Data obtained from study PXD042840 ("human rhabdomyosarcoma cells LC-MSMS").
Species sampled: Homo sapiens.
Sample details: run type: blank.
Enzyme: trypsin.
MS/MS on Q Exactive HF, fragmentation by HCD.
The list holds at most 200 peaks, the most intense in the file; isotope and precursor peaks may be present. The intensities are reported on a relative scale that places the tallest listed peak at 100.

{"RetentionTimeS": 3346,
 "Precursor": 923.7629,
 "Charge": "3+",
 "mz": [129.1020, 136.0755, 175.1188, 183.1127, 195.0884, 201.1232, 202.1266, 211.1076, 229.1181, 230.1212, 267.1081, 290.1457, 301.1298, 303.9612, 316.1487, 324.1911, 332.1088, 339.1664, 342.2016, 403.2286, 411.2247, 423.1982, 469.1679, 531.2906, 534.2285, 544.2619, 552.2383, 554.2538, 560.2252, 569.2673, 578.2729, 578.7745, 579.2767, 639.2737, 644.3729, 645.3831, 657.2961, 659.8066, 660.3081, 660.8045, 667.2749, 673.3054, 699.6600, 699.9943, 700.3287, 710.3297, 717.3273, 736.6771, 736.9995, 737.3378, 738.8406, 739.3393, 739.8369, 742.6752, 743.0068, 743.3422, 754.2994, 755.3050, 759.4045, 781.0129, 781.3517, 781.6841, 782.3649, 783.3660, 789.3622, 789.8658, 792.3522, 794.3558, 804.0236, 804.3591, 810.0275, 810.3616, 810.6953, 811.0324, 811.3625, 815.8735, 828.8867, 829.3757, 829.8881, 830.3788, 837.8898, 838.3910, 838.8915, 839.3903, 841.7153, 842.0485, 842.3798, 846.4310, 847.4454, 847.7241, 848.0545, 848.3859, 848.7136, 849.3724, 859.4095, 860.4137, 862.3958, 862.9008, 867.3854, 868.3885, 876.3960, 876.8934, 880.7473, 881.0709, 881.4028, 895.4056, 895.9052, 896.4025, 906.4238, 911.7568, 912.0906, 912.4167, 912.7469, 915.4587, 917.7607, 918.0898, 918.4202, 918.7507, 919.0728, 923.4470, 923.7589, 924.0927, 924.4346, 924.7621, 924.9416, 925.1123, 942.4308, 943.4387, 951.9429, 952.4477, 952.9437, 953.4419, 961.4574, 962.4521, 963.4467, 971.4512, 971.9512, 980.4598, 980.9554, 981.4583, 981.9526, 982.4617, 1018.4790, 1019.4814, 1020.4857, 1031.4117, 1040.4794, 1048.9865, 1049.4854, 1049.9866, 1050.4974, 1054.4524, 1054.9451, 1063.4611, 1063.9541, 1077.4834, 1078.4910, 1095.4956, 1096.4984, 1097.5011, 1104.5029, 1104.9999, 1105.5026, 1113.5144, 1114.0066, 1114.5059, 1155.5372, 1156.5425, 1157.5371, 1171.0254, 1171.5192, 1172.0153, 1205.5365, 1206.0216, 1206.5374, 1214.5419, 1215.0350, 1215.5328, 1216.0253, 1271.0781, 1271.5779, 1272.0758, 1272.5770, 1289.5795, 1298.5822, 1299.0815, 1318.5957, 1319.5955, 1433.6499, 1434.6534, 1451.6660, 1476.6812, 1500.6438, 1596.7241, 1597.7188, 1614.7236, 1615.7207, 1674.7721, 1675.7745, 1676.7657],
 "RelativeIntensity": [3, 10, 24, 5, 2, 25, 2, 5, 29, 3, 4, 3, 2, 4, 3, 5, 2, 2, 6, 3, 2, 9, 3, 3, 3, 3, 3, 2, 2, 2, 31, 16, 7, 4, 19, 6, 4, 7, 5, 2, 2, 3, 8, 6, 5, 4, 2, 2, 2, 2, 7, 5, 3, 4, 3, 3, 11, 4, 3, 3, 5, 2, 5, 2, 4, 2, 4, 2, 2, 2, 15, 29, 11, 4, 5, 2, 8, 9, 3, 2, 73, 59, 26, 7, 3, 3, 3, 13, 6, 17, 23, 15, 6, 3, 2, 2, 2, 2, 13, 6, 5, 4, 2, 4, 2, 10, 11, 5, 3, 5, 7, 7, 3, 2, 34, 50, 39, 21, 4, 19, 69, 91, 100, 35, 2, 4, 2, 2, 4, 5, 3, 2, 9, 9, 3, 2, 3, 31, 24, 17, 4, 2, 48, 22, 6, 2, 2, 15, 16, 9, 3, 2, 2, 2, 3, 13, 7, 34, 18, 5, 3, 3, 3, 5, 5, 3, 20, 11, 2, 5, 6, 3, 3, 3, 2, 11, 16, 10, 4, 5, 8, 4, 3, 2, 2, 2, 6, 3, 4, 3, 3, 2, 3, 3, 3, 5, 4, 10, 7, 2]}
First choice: EVISDEHGIDPTGTYHGDSDLQLDR, confident, 99%
Modified residues: none | Elemental formula: C116H177N33O46 | Monoisotopic mass: 2768.2525 Da | Mass error: +5.2 ppm | Matched intensity: 86% | Bonds covered: 24 of 24 | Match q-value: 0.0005 | Source protein: Tubulin beta chain (TUBB, P07437) | Residues: 22-46 | Protein's organism: Homo sapiens | Peptide ends: one end was not made by the enzyme | Residues whose order the peaks leave open: none
Marked peaks:
175.12  y(1)
290.15  y(2)
403.23  y(3)
531.29  y(4)
644.37  y(5)
759.40  y(6)
846.43  y(7)
961.46  y(8)
1018.48  y(9)
1155.54  y(10)
578.27  y(10)(2+)
1318.60  y(11)
659.81  y(11)(2+)
710.33  y(12)(2+)
1476.68  y(13)
738.84  y(13)(2+)
789.36  y(14)(2+)
1674.77  y(15)
837.89  y(15)(2+)
895.41  y(16)(2+)
951.94  y(17)(2+)
1048.99  y(19)(2+)
1113.51  y(20)(2+)
1171.03  y(21)(2+)
1214.54  y(22)(2+)
810.03  y(22)(3+)
1271.08  y(23)(2+)
847.72  y(23)(3+)
880.75  y(24)(3+)
229.12  b(2)
342.20  b(3)
544.26  b(5)
673.31  b(6)
810.36  b(7)
867.39  b(8)
980.46  b(9)
1095.50  b(10)
1451.67  b(14)
1614.72  b(15)
876.40  b(16)(2+)
1063.46  b(20)(2+)
943.44  y(8)-H2O
569.27  y(10)-H2O(2+)
828.89  y(15)-H2O(2+)
829.38  y(15)-NH3(2+)
971.45  y(18)-H2O(2+)
971.95  y(18)-NH3(2+)
1040.48  y(19)-NH3(2+)
1104.50  y(20)-H2O(2+)
1205.54  y(22)-H2O(2+)
1206.02  y(22)-NH3(2+)
211.11  b(2)-H2O
324.19  b(3)-H2O
411.22  b(4)-H2O
792.35  b(7)-H2O
849.37  b(8)-H2O
1077.48  b(10)-H2O
1433.65  b(14)-H2O
717.33  b(14)-H2O(2+)
1596.72  b(15)-H2O
1054.45  b(20)-H2O(2+)
201.12  a(2)
782.36  a(7)
839.39  a(8)
917.76  precursor-H2O(3+)
923.76  precursor(3+)
195.09  int HG
267.11  int EH
301.13  int YH
316.15  int ISD
332.11  int SDE
423.20  int HGID
469.17  int SDEH
657.30  int PTGTYH
136.08  immonium Y
202.13  a(2)+i
230.12  b(2)+i
578.77  y(10)(2+)+i
579.28  y(10)(2+)+2i
660.31  y(11)(2+)+i
660.80  y(11)(2+)+2i
739.34  y(13)(2+)+i
739.84  y(13)(2+)+2i
783.37  a(7)+i
789.87  y(14)(2+)+i
811.36  b(7)+i
838.39  y(15)(2+)+i
838.89  y(15)(2+)+2i
848.05  y(23)(3+)+i
848.39  y(23)(3+)+2i
848.71  y(23)(3+)+3i
868.39  b(8)+i
876.89  b(16)(2+)+i
895.91  y(16)(2+)+i
896.40  y(16)(2+)+2i
918.09  precursor-H2O(3+)+i
918.42  precursor-H2O(3+)+2i
918.75  precursor-H2O(3+)+3i
924.09  precursor(3+)+i
924.43  precursor(3+)+2i
924.76  precursor(3+)+3i
952.45  y(17)(2+)+i
952.94  y(17)(2+)+2i
953.44  y(17)(2+)+3i
962.45  y(8)+i
981.46  b(9)+i
982.46  b(9)+2i
1019.48  y(9)+i
1020.49  y(9)+2i
1049.49  y(19)(2+)+i
1049.99  y(19)(2+)+2i
1050.50  y(19)(2+)+3i
1054.95  b(20)-H2O(2+)+i
1063.95  b(20)(2+)+i
1078.49  b(10)-H2O+i
1096.50  b(10)+i
1097.50  b(10)+2i
1105.00  y(20)-H2O(2+)+i
1105.50  y(20)-H2O(2+)+2i
1114.01  y(20)(2+)+i
1114.51  y(20)(2+)+2i
1156.54  y(10)+i
1157.54  y(10)+2i
1171.52  y(21)(2+)+i
1172.02  y(21)(2+)+2i
1215.04  y(22)(2+)+i
1215.53  y(22)(2+)+2i
1216.03  y(22)(2+)+3i
1271.58  y(23)(2+)+i
1272.08  y(23)(2+)+2i
1272.58  y(23)(2+)+3i
1319.60  y(11)+i
1434.65  b(14)-H2O+i
1597.72  b(15)-H2O+i
1615.72  b(15)+i
1675.77  y(15)+i
1676.77  y(15)+2i